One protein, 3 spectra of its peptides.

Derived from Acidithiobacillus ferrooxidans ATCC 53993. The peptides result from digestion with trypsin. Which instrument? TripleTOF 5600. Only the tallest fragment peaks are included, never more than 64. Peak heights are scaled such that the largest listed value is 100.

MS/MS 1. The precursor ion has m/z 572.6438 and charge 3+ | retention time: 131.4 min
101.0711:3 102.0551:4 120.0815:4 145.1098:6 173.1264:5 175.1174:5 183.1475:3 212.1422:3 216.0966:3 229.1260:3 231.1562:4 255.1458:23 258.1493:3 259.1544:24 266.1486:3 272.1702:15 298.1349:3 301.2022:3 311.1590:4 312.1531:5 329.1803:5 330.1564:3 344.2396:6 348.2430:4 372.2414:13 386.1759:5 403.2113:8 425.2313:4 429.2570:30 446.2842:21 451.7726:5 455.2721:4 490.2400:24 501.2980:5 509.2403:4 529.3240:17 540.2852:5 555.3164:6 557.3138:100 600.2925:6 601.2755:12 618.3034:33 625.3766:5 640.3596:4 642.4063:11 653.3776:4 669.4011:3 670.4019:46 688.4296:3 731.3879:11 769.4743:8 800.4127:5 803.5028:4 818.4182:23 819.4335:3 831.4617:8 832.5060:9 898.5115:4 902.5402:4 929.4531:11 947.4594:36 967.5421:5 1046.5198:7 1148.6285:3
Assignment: (itraq4)-NIGQLVESLQSMPR
Probability correct: 99%
Peak annotations:
101.0711	Imm-Q
102.0551	Imm-E
145.1098	tag ion
175.1174	y1
216.0966	int QS
231.1562	a1
255.1458	y2-NH3
259.1544	b1
272.1702	y2
329.1803	int SLQ
344.2396	a2
372.2414	b2
403.2113	y3
429.2570	b3
490.2400	y4
529.3240	a4
540.2852	b4-NH3
557.3138	b4
600.2925	y5-H2O
601.2755	y5-NH3
618.3034	y5
642.4063	a5
653.3776	b5-NH3
670.4019	b5
731.3879	y6
769.4743	b6
800.4127	y7-H2O
818.4182	y7
898.5115	b7
929.4531	y8-H2O
947.4594	y8
967.5421	b8-H2O
1046.5198	y9

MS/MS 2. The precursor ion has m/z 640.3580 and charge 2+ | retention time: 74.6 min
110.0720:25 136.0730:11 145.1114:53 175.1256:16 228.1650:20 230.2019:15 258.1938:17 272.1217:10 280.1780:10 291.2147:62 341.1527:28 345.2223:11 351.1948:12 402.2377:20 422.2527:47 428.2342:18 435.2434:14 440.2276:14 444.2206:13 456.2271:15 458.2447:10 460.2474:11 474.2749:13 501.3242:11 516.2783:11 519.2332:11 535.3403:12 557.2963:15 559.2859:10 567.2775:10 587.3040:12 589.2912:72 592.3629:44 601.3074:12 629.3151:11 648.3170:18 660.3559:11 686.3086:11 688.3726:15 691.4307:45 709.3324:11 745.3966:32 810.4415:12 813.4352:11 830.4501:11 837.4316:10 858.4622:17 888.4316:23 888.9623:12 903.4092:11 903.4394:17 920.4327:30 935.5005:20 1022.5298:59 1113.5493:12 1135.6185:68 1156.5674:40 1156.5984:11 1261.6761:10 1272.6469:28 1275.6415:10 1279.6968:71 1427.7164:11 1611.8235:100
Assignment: (itraq4)-ISEDVGLMK(itraq4)
Probability correct: 99%
Peak annotations:
145.1114	tag ion
230.2019	a1
258.1938	b1
291.2147	y1
345.2223	b2
422.2527	y2
474.2749	b3
535.3403	y3
589.2912	b4
592.3629	y4
688.3726	b5
691.4307	y5
745.3966	b6
858.4622	b7
935.5005	y7
1022.5298	y8

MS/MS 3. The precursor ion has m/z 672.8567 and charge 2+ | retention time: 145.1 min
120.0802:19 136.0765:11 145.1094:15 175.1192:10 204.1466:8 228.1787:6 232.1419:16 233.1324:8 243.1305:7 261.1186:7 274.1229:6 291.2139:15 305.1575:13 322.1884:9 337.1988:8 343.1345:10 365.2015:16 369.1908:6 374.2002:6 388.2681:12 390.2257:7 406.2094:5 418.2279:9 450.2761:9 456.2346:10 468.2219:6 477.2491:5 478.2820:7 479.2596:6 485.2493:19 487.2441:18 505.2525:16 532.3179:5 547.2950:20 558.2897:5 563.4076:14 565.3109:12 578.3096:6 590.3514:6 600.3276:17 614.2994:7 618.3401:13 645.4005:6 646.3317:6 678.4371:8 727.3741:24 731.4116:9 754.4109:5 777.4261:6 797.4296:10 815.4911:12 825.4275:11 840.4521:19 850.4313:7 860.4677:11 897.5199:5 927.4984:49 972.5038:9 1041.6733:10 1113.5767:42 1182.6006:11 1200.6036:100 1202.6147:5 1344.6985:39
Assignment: (itraq4)-SWSILEYFR
Probability correct: 99%
Peak annotations:
120.0802	Imm-F
136.0765	Imm-Y
145.1094	tag ion
175.1192	y1
204.1466	a1
232.1419	b1
305.1575	y2-NH3
322.1884	y2
390.2257	a2
418.2279	b2
468.2219	y3-NH3
485.2493	y3
487.2441	b3-H2O
505.2525	b3
600.3276	b4-H2O
614.2994	y4
618.3401	b4
727.3741	y5
731.4116	b5
840.4521	y6
860.4677	b6
927.4984	y7
1113.5767	y8

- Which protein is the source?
  Cytochrome-c3 hydrogenase (DN052_04135, A0A2W1K5N5).

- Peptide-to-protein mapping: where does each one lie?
  NIGQLVESLQSMPR (96-109), SWSILEYFR (189-197), ISEDVGLMK (243-251).

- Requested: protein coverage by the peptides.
  6% of the sequence (32 out of 532 residues).